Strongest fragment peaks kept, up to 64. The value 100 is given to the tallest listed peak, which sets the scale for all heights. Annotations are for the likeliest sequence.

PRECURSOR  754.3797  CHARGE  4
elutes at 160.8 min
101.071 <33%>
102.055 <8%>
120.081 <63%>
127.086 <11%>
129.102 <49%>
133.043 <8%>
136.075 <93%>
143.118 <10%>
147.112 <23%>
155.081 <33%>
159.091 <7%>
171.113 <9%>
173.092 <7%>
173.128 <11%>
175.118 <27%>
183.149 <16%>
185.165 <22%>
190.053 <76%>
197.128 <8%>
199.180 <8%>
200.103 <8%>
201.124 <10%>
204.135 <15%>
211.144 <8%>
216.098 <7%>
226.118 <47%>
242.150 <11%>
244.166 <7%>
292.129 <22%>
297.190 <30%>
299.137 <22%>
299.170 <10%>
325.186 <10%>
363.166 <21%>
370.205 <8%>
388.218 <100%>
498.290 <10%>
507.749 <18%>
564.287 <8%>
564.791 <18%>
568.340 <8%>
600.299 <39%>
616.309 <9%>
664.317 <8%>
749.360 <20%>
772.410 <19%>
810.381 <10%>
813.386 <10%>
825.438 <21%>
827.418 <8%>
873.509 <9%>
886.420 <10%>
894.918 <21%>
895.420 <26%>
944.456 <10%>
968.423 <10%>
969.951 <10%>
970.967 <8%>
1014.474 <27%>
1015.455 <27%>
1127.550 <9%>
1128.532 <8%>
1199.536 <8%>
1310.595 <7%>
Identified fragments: 147.112 -> y1; 204.135 -> y2; 388.218 -> y4; 600.299 -> y6; 1015.455 -> y9; 1128.532 -> y10; 664.317 -> y12++; 749.360 -> y14++; 813.386 -> y15++; 894.918 -> y16++; 944.456 -> y17++; 190.053 -> b1; 886.420 -> b8; 1014.474 -> b9; 507.749 -> b9++; 564.287 -> b10++; 129.102 -> y1-H2O; 370.205 -> y4-H2O; 1310.595 -> y12-NH3; 143.118 -> internal AV-CO; 171.113 -> internal AV; 200.103 -> internal QA; 242.150 -> internal LQ; 292.129 -> internal YQ; 297.190 -> internal AKP; 299.170 -> internal QAV; 363.166 -> internal YQA; 101.071 -> Q immonium; 102.055 -> E immonium; 136.075 -> Y immonium; 895.420 -> y16++ M+1
Peptide matches:
  [Acetyl]-M[Oxidation]EGAKPTLQLVYQAVQALYHDPDPSGK - 0.99
Modified residues: acetylation on the N-terminus and oxidation on M1
Elemental formula: C134H208N34O43S
Monoisotopic mass: 3013.4855 Da
Precursor mass error: +1.4 ppm

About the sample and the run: In terms of species, the sample is from Homo sapiens. Experimental condition: strain: primary erythroid progenitor (CFU-E) cells; material: whole cell lysate; clinical group: healthy donor; treatment: unstimulated, growth factor deprived; method: label-free LC-MS/MS, Q Exactive. Digest: trypsin. Note that fragmentation was by HCD.